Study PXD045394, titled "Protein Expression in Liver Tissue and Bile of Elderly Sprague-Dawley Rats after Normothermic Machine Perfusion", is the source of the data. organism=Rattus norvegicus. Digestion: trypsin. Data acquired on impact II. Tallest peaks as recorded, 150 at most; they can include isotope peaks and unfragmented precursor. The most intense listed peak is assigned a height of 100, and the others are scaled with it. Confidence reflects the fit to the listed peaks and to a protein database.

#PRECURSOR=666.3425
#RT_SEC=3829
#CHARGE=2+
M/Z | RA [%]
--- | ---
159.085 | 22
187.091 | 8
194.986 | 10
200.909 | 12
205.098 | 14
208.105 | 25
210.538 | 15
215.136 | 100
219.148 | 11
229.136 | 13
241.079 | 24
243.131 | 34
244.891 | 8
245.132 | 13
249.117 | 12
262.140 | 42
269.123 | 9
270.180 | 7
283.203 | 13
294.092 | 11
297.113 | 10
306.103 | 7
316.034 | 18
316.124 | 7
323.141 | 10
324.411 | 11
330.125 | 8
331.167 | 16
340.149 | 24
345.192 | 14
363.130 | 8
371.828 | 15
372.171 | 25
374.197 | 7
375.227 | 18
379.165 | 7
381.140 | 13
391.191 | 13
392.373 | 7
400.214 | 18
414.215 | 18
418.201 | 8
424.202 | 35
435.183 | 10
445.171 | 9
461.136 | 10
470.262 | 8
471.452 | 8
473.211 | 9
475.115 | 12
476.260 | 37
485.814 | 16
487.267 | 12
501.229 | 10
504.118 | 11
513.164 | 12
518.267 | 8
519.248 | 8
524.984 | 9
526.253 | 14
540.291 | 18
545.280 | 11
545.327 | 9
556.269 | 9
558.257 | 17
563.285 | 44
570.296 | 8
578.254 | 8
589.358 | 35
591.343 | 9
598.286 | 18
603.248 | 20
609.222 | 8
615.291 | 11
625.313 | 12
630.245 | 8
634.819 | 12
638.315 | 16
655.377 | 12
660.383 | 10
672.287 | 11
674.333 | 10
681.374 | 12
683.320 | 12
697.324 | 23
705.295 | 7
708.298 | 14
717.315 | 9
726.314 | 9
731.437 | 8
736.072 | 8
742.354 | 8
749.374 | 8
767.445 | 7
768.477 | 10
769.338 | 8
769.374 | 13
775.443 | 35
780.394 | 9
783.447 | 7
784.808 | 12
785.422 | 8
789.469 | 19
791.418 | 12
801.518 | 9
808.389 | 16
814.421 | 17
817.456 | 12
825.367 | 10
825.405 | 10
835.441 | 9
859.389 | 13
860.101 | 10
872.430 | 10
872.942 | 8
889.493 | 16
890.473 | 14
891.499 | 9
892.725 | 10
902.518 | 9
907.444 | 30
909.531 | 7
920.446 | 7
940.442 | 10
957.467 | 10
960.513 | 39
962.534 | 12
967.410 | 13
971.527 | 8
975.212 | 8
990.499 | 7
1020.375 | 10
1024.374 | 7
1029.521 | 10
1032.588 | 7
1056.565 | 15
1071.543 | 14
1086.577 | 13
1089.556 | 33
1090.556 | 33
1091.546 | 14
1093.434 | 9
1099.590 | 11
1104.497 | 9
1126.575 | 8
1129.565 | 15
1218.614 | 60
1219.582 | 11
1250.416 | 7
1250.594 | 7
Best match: IEEANWLTLDK
Confidence: 99%
Chemical formula: C60H94N14O20
Theoretical neutral mass: 1330.6769 Da
Bond coverage: 8 of 10
Species: Rattus norvegicus
Neutral mass: 1330.670 Da
Peptide ends: one end was not made by the enzyme
Peak identities:
215.136  a2
243.131  b2
262.140  y2
372.171  b3
375.227  y3
414.215  int. NWL
545.280  y9++
589.358  y5
726.314  b6-NH3
775.443  y6
889.493  y7
940.442  b8-NH3
957.467  b8
960.513  y8
1071.543  y9-H2O
1089.556  y9
1090.556  y9 iso1
1218.614  y10